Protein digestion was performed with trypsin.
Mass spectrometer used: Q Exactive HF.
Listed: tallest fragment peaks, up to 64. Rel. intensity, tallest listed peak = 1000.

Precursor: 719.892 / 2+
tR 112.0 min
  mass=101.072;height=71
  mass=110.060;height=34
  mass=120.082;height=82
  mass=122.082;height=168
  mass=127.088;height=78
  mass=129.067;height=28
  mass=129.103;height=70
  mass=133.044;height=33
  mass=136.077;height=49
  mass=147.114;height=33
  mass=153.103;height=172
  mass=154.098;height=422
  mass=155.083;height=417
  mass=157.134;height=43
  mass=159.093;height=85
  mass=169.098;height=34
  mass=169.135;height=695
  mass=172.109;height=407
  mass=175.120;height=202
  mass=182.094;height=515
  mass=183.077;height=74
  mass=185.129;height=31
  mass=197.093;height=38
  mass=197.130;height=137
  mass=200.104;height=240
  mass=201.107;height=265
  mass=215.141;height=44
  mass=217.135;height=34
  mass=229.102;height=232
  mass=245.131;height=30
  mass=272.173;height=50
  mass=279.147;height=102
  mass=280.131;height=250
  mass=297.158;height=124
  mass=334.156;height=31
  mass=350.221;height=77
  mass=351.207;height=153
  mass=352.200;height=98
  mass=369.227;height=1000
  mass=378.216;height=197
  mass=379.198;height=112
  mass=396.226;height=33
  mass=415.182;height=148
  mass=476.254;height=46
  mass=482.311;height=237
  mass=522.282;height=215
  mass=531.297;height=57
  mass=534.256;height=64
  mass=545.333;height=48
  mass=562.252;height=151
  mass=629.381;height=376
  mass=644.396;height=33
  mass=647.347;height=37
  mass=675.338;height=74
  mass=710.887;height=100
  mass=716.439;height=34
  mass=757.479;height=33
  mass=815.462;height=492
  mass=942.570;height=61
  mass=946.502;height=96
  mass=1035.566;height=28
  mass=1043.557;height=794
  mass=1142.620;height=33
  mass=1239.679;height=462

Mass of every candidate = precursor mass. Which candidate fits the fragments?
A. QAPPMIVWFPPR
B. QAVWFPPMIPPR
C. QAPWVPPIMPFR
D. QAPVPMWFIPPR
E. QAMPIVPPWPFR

D = QAPVPMWFIPPR. Matching b and y ions: 7 for A, 6 for B, 5 for C, 14 for D and 3 for E.

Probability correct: 99%
Peaks accounted for:
a1 101.07
imm(F) 120.08
imm(W) 159.09
internal AP 169.10
internal PV-CO 169.14
a2 172.11
y1 175.12
b2-H2O 182.09
b2-NH3 183.08
internal PV 197.13
b2 200.10
internal PM-CO 201.11
internal PM 229.10
y2 272.17
b3-H2O 279.15
b3-NH3 280.13
b3 297.16
internal WF 334.16
y3-NH3 352.20
y3 369.23
b4-H2O 378.22
b4-NH3 379.20
b4 396.23
internal PMW 415.18
b5-NH3 476.25
y4 482.31
y8²⁺ 522.28
internal PMWF 562.25
y5 629.38
y11-NH3²⁺ 647.35
internal PMWFI 675.34
precursor-H2O²⁺ 710.89
y6 815.46
y7 946.50
y8 1043.56
y9 1142.62
y10 1239.68